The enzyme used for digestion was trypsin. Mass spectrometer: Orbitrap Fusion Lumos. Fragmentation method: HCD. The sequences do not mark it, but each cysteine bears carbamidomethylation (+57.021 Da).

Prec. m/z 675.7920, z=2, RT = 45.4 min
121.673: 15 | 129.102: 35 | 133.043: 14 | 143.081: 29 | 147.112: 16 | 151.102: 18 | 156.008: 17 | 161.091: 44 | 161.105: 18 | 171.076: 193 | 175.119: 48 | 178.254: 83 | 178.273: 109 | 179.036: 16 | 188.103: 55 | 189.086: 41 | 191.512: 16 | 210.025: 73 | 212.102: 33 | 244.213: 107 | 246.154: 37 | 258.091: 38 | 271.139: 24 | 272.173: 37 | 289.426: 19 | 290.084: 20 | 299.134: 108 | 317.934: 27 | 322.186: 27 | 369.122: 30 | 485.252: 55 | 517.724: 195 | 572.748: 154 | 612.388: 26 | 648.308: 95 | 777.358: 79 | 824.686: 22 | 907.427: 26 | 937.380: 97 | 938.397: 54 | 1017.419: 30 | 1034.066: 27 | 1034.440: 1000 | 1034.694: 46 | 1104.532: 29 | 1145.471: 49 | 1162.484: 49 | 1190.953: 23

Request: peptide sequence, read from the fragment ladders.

The precursor at m/z 675.7920, charge 2+, has a neutral mass of 1349.569 Da.

From a start of water plus a proton (19.018), the y ions read from the C-terminal end:
y1 175.119: +156.101 = R
y2 322.186: +147.067 = F
y3 485.252: +163.066 = Y
y4 648.308: +163.056 = Y
y5 777.358: +129.050 = E
y6 937.380: +160.022 = C(+57.02)
y7 1034.440: +97.060 = P
y8 1162.484: +128.044 = Q
Spacing between the final y ion and MH+: 188.09 = possibly S + T (order not shown)

The steps fix [188.09]QPCEYYFR, where a mass stands for residues that they leave open.

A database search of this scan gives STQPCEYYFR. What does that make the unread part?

The gap of 188.09 is ST, calculated 188.080.
The whole peptide comes to 1349.571 Da, against 1349.569 measured.

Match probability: 99%
Interpreted peaks:
ion	m/z
Imm-C(cam)	133.043
a2	161.091
b2-H2O	171.076
y1	175.119
b2	189.086
internal-PC	258.091
b3-H2O	299.134
y2	322.186
y3	485.252
y7 2+	517.724
y8-H2O 2+	572.748
y4	648.308
y5	777.358
y6	937.380
y7-NH3	1017.419
y7	1034.440
y8-NH3	1145.471
y8	1162.484